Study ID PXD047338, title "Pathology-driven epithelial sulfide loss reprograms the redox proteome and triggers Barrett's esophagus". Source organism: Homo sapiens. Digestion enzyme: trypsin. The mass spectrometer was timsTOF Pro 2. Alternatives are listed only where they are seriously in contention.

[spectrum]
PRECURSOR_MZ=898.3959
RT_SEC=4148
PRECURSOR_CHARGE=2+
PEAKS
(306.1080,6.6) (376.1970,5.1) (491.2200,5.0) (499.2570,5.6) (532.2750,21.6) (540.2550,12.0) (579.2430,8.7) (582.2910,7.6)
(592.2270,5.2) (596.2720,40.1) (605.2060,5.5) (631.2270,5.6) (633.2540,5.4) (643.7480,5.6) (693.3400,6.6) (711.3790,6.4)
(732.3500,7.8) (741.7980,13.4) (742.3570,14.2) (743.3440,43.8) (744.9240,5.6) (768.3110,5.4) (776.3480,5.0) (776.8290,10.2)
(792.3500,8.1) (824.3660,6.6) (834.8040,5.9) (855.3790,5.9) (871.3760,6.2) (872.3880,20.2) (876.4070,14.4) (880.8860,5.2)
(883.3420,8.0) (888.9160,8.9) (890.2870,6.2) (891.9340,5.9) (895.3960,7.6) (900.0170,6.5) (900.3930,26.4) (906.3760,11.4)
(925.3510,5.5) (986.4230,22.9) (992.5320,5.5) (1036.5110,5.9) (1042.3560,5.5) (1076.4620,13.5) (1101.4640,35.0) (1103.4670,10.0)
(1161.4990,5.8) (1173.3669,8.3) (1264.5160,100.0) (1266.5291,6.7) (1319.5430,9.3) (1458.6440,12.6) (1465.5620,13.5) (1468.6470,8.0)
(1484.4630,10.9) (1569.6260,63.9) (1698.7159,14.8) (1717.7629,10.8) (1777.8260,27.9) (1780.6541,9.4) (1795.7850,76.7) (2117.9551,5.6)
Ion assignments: y3 (376.1970) | y5 (596.2720) | y6 (743.3440) | y7 (872.3880) | y8 (986.4230) | y9 (1101.4640) | y10 (1264.5160) | y11^2 (741.7980) | y12 (1569.6260) | b4 (532.2750) | y5-NH3 (579.2430) | y7-NH3 (855.3790) | y11-NH3 (1465.5620) | b6-H2O (792.3500) | precursor (1795.7850) | internal SW(+31.99) (306.1080)
Top candidate: LISW(+31.99)YDNEFGYSNR, highly likely, 90%
Modified residues: dioxidation on W4
Formula: C81H110N20O27
Error: -4.3 ppm
Explained intensity: 54%
Bond coverage: 9 of 13
Precursor neutral mass: 1794.777 Da
Order not fixed by the main ion series: G10-Y11, S12-R14